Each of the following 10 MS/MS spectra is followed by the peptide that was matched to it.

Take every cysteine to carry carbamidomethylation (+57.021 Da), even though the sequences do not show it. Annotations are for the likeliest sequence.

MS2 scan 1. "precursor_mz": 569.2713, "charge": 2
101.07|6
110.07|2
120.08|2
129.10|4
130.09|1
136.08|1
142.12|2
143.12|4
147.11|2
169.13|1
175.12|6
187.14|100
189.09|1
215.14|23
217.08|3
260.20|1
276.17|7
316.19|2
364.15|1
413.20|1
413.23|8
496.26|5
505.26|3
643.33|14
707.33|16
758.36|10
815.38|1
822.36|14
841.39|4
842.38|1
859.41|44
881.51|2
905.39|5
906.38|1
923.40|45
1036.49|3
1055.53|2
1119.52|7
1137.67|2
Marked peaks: y1 +R (175.12); y2 +T (276.17); y3 +H (413.23); y5 +FM(ox) (707.33); y6 +D (822.36); y7 +T (923.40); y8 +L (1036.49); b2 +TL (215.14); b3 +T (316.19); y4-64 (496.26); y5-64 (643.33); y6-64 (758.36); y7-64 (859.41); y7-18 (905.39); y7-17 (906.38); b4-18 (413.20); a2 (187.14); internal-TD-28 (189.09); internal-TD (217.08); internal-TDF (364.15); immonium H (110.07); immonium F (120.08)
Proposed sequence: TLTDFM(ox)HTR, probability 0.99
Bonds covered: 7 of 8 | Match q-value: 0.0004

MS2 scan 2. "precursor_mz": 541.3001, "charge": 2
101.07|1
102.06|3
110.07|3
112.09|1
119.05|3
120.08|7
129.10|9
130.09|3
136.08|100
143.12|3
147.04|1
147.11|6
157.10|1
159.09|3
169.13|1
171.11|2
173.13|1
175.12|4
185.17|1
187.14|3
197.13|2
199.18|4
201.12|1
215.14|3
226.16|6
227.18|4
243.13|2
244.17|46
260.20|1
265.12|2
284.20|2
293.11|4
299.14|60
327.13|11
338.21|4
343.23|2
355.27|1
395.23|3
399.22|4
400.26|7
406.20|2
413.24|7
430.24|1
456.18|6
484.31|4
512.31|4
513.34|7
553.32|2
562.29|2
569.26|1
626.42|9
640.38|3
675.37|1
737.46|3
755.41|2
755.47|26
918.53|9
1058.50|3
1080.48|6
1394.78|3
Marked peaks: y1 +K (147.11); y2 +P (244.17); y3 +V (343.23); y4 +G (400.26); y5 +L (513.34); y6 +I (626.42); y7 +E (755.47); y8 +Y (918.53); b2 +YY (327.13); b3 +E (456.18); b4 +I (569.26); y1-18 (129.10); y1-17 (130.09); y2-18 (226.16); y7-18 (737.46); a2 (299.14); internal-LG-28 (143.12); internal-GV (157.10); internal-VP-28 (169.13); internal-LG (171.11); internal-VP (197.13); internal-IL-28 (199.18); internal-EI-28 (215.14); internal-IL (227.18); internal-EI (243.13); internal-YE-28 (265.12); internal-ILG (284.20); internal-YE (293.11); internal-YEI (406.20); internal-EILG (413.24); immonium E (102.06); immonium Y (136.08)
Proposed sequence: YYEILGVPK, probability 0.99
Bonds covered: 8 of 8 | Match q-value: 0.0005

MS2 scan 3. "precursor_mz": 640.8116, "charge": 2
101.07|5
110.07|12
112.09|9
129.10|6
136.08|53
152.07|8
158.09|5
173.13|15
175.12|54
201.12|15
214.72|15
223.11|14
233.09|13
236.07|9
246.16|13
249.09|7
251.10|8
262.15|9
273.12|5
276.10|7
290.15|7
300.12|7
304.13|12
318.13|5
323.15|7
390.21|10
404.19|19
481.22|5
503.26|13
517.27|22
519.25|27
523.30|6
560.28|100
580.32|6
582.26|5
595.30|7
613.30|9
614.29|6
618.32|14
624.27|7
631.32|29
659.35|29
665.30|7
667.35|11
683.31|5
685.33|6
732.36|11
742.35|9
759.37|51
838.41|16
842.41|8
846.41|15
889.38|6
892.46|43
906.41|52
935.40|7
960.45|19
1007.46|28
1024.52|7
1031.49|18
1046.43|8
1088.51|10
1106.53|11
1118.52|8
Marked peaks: y1 +R (175.12); y5 (523.30); y6 +G (580.32); y7 +S (667.35); y9 +PQ (892.46); b3 +STE (318.13); y1-17 (158.09); b3-18 (300.12); b11-18 (1031.49); immonium Q (101.07); immonium R-17 (112.09)
Proposed sequence: STEAPQSGPPPGR, probability 0.90
Bonds covered: 6 of 12 | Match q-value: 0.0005

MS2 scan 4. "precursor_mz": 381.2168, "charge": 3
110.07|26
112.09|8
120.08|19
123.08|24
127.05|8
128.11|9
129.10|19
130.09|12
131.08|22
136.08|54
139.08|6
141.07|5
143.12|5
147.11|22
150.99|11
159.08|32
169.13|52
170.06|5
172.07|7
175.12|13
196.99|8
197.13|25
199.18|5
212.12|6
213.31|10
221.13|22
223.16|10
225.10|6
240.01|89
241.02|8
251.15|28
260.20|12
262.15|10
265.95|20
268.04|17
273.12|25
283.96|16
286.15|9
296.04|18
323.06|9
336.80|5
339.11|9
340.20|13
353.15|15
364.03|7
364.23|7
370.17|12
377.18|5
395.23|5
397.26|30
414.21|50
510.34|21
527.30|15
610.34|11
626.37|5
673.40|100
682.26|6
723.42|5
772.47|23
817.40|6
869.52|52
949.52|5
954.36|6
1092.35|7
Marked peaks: y1 +K (147.11); y2 +I (260.20); y3 +H (397.26); y4 +L (510.34); y5 +Y (673.40); y6 +V (772.47); y7 +P (869.52); b2 +TG (159.08); b3 +N (273.12); b4 +P (370.17); y1-18 (129.10); y1-17 (130.09); b2-18 (141.07); b4-17 (353.15); a2 (131.08); internal-PV-28 (169.13); internal-GN (172.07); internal-PV (197.13); internal-LH-28 (223.16); internal-LH (251.15); internal-LHI (364.23); internal-YLH (414.21); internal-YLHI (527.30); internal-PVYLH (610.34); internal-PVYLHI (723.42); immonium H (110.07); immonium Y (136.08)
Proposed sequence: TGNPVYLHIK, probability 0.99
Bonds covered: 8 of 9 | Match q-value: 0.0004

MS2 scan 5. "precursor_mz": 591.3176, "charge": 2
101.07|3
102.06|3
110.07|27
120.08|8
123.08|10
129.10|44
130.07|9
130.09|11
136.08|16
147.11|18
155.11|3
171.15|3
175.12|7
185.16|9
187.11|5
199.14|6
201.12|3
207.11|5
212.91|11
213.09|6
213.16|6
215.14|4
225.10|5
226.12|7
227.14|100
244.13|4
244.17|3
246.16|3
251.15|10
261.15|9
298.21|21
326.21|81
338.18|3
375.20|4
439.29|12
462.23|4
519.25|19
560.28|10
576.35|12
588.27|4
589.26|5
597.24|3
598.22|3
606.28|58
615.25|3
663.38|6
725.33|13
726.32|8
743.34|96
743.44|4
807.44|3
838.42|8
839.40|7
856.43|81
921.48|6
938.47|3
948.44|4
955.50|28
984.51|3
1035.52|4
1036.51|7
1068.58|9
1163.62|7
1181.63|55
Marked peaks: y1 +K (147.11); y2 +N (261.15); y3 +N (375.20); y4 +S (462.23); y5 +G (519.25); y6 +S (606.28); y7 +H (743.34); y8 +L (856.43); y9 +V (955.50); y10 +L (1068.58); b2 +(ac)-AL (227.14); b3 +V (326.21); b4 +L (439.29); b5 +H (576.35); b6 +S (663.38); b8 +GS (807.44); b9 +N (921.48); b10 +N (1035.52); y1-18 (129.10); y1-17 (130.09); y2-17 (244.13); y6-18 (588.27); y6-17 (589.26); y7-18 (725.33); y7-17 (726.32); y8-18 (838.42); y8-17 (839.40); y9-17 (938.47); a2 (199.14); a3 (298.21); prec (1181.63); internal-LV-28 (185.16); internal-LV (213.16); internal-HS (225.10); internal-LH (251.15); internal-LHS (338.18); immonium H (110.07)
Proposed sequence: (ac)-ALVLHSGSNNK, probability 0.99
Bonds covered: 10 of 10 | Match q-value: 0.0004

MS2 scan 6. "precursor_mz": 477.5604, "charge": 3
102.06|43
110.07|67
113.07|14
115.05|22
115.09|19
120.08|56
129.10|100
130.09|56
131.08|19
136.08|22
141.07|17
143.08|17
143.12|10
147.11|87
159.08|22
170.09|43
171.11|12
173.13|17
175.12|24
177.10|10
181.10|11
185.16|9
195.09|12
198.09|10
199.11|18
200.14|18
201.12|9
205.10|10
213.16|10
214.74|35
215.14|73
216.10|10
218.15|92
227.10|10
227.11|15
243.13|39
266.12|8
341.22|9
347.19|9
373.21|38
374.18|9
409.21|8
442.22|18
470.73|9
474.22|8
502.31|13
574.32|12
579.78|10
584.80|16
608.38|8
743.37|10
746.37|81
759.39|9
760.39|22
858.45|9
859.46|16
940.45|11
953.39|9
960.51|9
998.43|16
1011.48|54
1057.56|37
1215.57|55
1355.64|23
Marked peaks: y1 +K (147.11); y2 +A (218.15); y3 +E (347.19); y5 +NL (574.32); y7 +GD (746.37); y8^2 +H (442.22); y9 +G (940.45); y9^2 (470.73); y10 +A (1011.48); y11^2 +F (579.78); y12 +G (1215.57); b2 +GG (115.05); b3 +T (216.10); y1-18 (129.10); y1-17 (130.09); y2-18 (200.14); y2-17 (201.12); y14-18 (1355.64); b3-18 (198.09); b11-18 (953.39); internal-GT-28 (131.08); internal-GT-18 (141.07); internal-GT (159.08); internal-GF-28 (177.10); internal-GH (195.09); internal-GF (205.10); internal-LE-28 (215.14); internal-LE (243.13); internal-AGH (266.12); immonium E (102.06); immonium H (110.07); immonium F (120.08)
Proposed sequence: GGTGFAGHGDNLEAK, probability 0.99
Bonds covered: 11 of 14 | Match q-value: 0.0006

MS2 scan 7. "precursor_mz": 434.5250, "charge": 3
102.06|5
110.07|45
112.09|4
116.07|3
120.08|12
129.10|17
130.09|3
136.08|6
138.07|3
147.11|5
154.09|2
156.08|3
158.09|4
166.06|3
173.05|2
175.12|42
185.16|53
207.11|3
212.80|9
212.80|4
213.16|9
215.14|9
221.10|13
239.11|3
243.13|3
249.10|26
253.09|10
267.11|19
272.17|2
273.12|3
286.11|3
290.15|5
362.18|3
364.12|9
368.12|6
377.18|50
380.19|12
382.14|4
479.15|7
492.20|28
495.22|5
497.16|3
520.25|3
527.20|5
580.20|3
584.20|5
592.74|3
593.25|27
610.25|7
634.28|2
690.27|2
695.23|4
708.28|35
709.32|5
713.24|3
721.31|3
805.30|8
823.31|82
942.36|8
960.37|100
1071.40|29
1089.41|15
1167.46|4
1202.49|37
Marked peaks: y1 +R (175.12); y2 +D (290.15); y3 +S (377.18); y4 +D (492.20); y5 +T (593.25); y6 +D (708.28); y7 +D (823.31); y8 +H (960.37); y9 +E (1089.41); y10 +L (1202.49); b2 +VL (213.16); b6 (709.32); y1-17 (158.09); y2-17 (273.12); y6-18 (690.27); y7-18 (805.30); y8-18 (942.36); y9-18 (1071.40); y10-18^2 (592.74); a2 (185.16); internal-LE-28 (215.14); internal-EH-28 (239.11); internal-LE (243.13); internal-EH-18 (249.10); internal-HD (253.09); internal-EH (267.11); internal-LEH-18 (362.18); internal-EHD-18 (364.12); internal-HDD (368.12); internal-LEH (380.19); internal-EHD (382.14); internal-LEHD (495.22); internal-EHDD (497.16); immonium E (102.06); immonium H (110.07); immonium R-17 (112.09)
Proposed sequence: VLEHDDTDSDR, probability 0.99
Bonds covered: 10 of 10 | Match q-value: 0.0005

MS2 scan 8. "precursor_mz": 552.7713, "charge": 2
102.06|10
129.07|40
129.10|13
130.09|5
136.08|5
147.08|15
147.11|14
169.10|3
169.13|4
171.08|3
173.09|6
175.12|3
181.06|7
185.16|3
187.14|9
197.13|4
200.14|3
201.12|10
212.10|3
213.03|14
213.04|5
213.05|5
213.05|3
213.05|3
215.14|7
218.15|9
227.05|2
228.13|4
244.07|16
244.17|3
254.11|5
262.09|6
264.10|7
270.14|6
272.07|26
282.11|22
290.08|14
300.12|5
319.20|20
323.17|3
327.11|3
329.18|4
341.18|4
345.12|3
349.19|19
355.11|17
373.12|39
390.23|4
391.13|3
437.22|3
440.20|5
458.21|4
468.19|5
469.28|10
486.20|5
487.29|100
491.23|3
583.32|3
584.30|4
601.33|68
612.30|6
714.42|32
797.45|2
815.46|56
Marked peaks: y1 +K (147.11); y2 +A (218.15); y3 +T (319.20); y4 +A (390.23); y5 +P (487.29); y6 +N (601.33); y7 +L (714.42); y8 +T (815.46); b2 +EC (290.08); b3 +T (391.13); y1-18 (129.10); y1-17 (130.09); y2-18 (200.14); y2-17 (201.12); y5-18 (469.28); y6-18 (583.32); y6-17 (584.30); y8-18 (797.45); b2-18 (272.07); b3-18 (373.12); b4-18 (486.20); a1 (102.06); a2 (262.09); internal-PA (169.10); internal-AT (173.09); internal-TL-28 (187.14); internal-TL-18 (197.13); internal-NP (212.10); internal-TL (215.14); internal-LN (228.13); internal-PAT (270.14); internal-TLN (329.18); internal-PATA (341.18)
Proposed sequence: ECTLNPATAK, probability 0.99
Bonds covered: 8 of 9 | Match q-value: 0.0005

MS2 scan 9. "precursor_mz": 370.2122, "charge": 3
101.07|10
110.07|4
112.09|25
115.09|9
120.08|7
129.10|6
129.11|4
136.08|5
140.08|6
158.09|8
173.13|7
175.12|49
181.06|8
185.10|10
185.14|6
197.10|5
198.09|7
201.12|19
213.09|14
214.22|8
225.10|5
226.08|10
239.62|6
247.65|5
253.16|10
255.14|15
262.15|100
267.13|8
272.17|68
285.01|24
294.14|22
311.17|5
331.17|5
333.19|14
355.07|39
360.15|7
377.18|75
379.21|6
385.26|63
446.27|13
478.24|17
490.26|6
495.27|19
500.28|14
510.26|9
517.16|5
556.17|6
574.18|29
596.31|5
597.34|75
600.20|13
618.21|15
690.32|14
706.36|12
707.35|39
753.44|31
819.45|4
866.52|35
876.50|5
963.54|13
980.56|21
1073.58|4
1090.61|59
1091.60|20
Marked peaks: y1 +R (175.12); y2 +P (272.17); y3 +I (385.26); y4 +D (500.28); y5 +P (597.34); y6 +R (753.44); y7 +L (866.52); y8 +N (980.56); y1-17 (158.09); y2-17 (255.14); y8-17 (963.54); b2-18 (225.10); b2-17 (226.08); b4-17 (495.27); b4-18^2 (247.65); b6-18 (706.36); b6-17 (707.35); b7-18 (819.45); a1 (101.07); internal-PD (213.09); immonium R-17 (112.09); immonium R (129.11)
Proposed sequence: QNLRPDIPR, probability 0.99
Bonds covered: 8 of 8 | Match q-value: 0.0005

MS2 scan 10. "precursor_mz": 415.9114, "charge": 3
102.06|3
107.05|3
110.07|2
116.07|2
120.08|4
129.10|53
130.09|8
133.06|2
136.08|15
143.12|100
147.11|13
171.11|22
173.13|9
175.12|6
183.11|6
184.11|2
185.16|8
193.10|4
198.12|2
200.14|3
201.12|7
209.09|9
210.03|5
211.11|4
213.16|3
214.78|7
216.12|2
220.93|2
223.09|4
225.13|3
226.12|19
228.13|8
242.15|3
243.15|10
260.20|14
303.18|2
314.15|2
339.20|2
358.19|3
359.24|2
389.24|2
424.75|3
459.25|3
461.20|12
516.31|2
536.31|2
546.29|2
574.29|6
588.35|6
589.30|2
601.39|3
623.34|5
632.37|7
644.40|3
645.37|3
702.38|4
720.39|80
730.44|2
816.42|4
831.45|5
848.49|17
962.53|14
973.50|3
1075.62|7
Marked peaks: y1 +K (147.11); y2 +L (260.20); y3 +E (389.24); y4 +F (536.31); y5 +S (623.34); y6 +P (720.39); y7 +K (848.49); y7^2 (424.75); y8 +N (962.53); y9 +I (1075.62); b2 +AV (171.11); y1-18 (129.10); y1-17 (130.09); y6-18 (702.38); a2 (143.12); internal-VI-28 (185.16); internal-IN-28 (200.14); internal-VI (213.16); internal-IN (228.13); internal-NK (243.15); internal-PSFE (461.20); internal-PSFEL (574.29); immonium E (102.06); immonium F (120.08)
Proposed sequence: AVINKPSFELK, probability 0.99
Bonds covered: 9 of 10 | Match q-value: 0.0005

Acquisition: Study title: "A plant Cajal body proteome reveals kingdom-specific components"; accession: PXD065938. The sample derives from Nicotiana benthamiana. The digesting enzyme was trypsin. Note that fragments of known charge are reported as if singly charged.